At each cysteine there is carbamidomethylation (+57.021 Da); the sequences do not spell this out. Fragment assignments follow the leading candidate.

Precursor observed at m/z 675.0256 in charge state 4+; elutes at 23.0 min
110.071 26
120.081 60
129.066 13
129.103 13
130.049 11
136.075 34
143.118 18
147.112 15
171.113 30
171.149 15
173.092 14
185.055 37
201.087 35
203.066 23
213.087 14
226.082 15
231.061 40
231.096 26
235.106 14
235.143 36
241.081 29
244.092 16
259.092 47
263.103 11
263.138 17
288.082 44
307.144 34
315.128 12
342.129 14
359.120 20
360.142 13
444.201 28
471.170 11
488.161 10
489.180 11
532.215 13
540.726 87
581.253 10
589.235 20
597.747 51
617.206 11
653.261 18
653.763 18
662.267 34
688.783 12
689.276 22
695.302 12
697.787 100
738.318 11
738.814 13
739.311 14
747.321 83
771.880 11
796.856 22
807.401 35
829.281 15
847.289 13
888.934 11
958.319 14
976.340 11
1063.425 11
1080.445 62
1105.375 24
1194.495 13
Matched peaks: y(11)^2 697.79, y(8)^2 540.73, y(12)^2 747.32, y(8) 1080.45, y(9)^2 597.75, int EE 259.09, b(3) 288.08, b(2) 231.06, int AE 201.09, y(2) 307.14, y(10)^2 662.27, int VA 171.11, int EE-18 241.08, y(3) 444.20, immonium H 110.07, int ET 231.10, b(10) 1105.38, a(2) 203.07, y(13)^2 796.86, y(11)-17^2 689.28, b(4) 359.12, y(9)-17^2 589.24, y(10)-18^2 isotope 653.76, y(10)-18^2 653.26, int VA-28 143.12, int EN 244.09, int EN-18 226.08, b(8)-18 829.28, y(1) 147.11, int EET-18 342.13, int AE-28 173.09, b(9)-18 958.32, int ET-18 213.09, y(12)-17^2 isotope 739.31, y(12)-17^2 738.81, y(9) 1194.50, y(1)-18 129.10, int GA 129.07, y(8)-17^2 532.22, b(8) 847.29, int EET 360.14, y(11)-18^2 688.78, int AEN 315.13, y(5) 695.30, int EETE 489.18, b(9) 976.34, y(12)-18^2 738.32, y(8)-17 1063.43, b(6) 617.21, b(5) 488.16
Rank 1: DDGAEETEEEVVAENPCQNHHCK, probability 99%
Mods: only the fixed ones
Molecular formula: C106H161N33O46S2
Theoretical neutral mass: 2696.0715 Da
Explained intensity: 80%
Cleavages seen: 17 of 22
Neutral mass: 2696.073 Da
Stretches of unproven order: T7-E8, P16-Q18, N19-H20

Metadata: Species of origin: Homo sapiens. Sample details: material: urine; clinical group: healthy; extract: protein fraction (ultrafiltration retentate, digested); fraction: fraction 6; method: LC-MS/MS, Q Exactive. The fragmentation method was HCD.